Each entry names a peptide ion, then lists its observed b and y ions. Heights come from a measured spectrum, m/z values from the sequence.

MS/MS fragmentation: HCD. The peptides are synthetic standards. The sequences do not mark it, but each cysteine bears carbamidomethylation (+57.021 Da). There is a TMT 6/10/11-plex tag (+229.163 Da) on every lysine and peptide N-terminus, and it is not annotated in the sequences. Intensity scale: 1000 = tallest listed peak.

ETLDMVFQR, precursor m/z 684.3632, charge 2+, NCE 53
688.37   1000 b4+
175.12   580 y1+
359.21   450 b1+
460.26   330 b2+
573.34   130 b3+
303.18   80 y2+
680.35   80 y5+
450.25   50 y3+
819.41   50 b5+
549.31   20 y4+

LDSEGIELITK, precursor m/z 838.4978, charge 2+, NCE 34
458.28   1000 b2+
477.32   820 y2+
973.50   540 b7+
376.28   480 y1+
1086.59   440 b8+
674.36   410 b4+
832.53   410 y5+
1218.71   400 y9+
844.46   370 b6+
703.49   360 y4+
1199.67   360 b9+
343.25   350 b1+
590.41   350 y3+
1002.64   310 y7+
731.38   300 b5+
1333.74   200 y10+
545.31   150 b3+
1300.72   100 b10+
1131.68   80 y8+

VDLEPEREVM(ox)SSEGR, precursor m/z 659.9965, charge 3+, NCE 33
686.39   1000 b4+
232.14   610 y2+
444.27   610 b2+
646.80   560 y11++
767.86   340 y13++
873.92   290 b13++
557.35   240 b3+
534.80   160 b7++
175.12   150 y1+
902.44   130 b14++
910.39   130 y8+
535.25   120 y5+
329.24   100 b1+
533.75   100 y9++
448.22   80 y4+
599.32   80 b8++
825.38   80 y14++
682.28   70 y6+
722.37   70 b10++
809.40   70 b12++
648.85   60 b9++
765.89   50 b11++
781.35   50 y7+
361.18   30 y3+
711.32   20 y12++
391.18   10 y7++

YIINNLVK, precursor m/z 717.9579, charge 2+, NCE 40
393.23   1000 b1+
376.28   720 y1+
506.32   610 b2+
847.49   380 b5+
475.34   290 y2+
619.40   280 b3+
733.44   280 b4+
816.51   230 y5+
929.60   190 y6+
960.57   190 b6+
588.43   130 y3+
702.47   120 y4+
1042.68   90 y7+
1059.64   90 b7+
351.74   20 y4++

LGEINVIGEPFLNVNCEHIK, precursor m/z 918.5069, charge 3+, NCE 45
756.45   1000 b5+
529.32   540 b3+
855.51   400 b6+
376.28   390 y1+
489.36   270 y2+
642.40   270 b4+
626.42   140 y3+
343.25   110 b1+
1154.66   110 b9+
968.60   100 b7+
1025.62   100 b8+
400.28   80 b2+
755.46   80 y4+
1029.53   40 y6+
313.71   30 y3++
915.49   30 y5+
1128.60   10 y7+
1242.65   10 y8+

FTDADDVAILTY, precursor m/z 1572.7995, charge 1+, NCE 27
1177.59   1000 b9+
1290.68   690 b10+
1064.51   660 b8+
894.40   450 b6+
993.47   450 b7+
1391.73   300 b11+
779.38   190 b5+
593.31   160 b3+
664.35   40 b4+
377.24   30 b1+
478.29   30 b2+